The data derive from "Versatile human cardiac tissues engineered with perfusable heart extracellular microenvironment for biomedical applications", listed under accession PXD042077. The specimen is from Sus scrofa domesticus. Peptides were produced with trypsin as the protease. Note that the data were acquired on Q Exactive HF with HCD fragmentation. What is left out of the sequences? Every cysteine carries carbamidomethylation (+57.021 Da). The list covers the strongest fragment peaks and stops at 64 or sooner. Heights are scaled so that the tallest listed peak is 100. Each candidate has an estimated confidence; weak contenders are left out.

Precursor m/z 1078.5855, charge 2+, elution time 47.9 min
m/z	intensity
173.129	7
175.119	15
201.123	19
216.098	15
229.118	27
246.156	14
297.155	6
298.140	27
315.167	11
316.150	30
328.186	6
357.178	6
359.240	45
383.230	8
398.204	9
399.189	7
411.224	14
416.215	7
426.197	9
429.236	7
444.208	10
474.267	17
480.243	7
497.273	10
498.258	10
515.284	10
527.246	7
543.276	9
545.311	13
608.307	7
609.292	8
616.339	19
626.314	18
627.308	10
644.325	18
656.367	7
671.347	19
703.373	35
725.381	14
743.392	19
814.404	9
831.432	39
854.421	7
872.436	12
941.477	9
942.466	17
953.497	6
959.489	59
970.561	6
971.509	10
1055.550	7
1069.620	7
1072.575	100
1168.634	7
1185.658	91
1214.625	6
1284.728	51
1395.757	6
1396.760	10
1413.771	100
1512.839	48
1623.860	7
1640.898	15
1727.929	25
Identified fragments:
175.119	y1
246.156	y2
359.240	y3
474.267	y4
616.339	y6
703.373	y7
831.432	y8
959.489	y9
1072.575	y10
1185.658	y11
1284.728	y12
1413.771	y13
1512.839	y14
1640.898	y15
1727.929	y16
229.118	b2
316.150	b3
429.236	b4
644.325	b6
743.392	b7
872.436	b8
971.509	b9
814.404	y8-NH3
941.477	y9-H2O
942.466	y9-NH3
1055.550	y10-NH3
1168.634	y11-NH3
1395.757	y13-H2O
1623.860	y15-NH3
298.140	b3-H2O
411.224	b4-H2O
498.258	b5-H2O
626.314	b6-H2O
725.381	b7-H2O
854.421	b8-H2O
953.497	b9-H2O
201.123	a2
216.098	int(SQ)
297.155	int(SQV-H2O)
315.167	int(SQV)
328.186	int(VEV)
357.178	int(QVE)
416.215	int(SLSQ)
444.208	int(SQVE)
1396.760	y13-H2O iso1
ID: VESLSQVEVILQQSAADIAR
Est. probability: 99%
Alternative assignments: n/a
Calculated monoisotopic mass: 2155.1485 Da; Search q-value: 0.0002; Measured neutral mass: 2155.156 Da